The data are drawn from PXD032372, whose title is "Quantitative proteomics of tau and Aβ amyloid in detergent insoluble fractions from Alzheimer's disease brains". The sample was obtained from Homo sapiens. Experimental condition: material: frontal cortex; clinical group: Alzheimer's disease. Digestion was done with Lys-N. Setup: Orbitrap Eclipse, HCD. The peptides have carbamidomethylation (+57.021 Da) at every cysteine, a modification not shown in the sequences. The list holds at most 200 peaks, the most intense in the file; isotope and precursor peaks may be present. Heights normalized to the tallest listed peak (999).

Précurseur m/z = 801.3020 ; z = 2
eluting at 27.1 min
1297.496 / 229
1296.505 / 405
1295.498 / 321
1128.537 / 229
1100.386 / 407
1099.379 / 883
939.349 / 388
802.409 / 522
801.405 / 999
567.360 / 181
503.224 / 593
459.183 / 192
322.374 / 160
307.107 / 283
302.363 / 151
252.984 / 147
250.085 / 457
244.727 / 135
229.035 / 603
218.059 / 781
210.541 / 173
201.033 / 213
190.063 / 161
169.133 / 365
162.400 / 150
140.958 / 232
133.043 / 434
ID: [+27.9949]-KKSCCSCCPVGCA (prob. 0.35)
Neutral mass: 1600.589 Da
Peak identities: 250.085 y2+, 307.107 y3+, 503.224 y5+, 939.349 b7+, 1099.379 b8+, 1295.498 b10+, 133.043 imm(C(cam)), 1100.386 b8+ isotope, 1296.505 b10+ isotope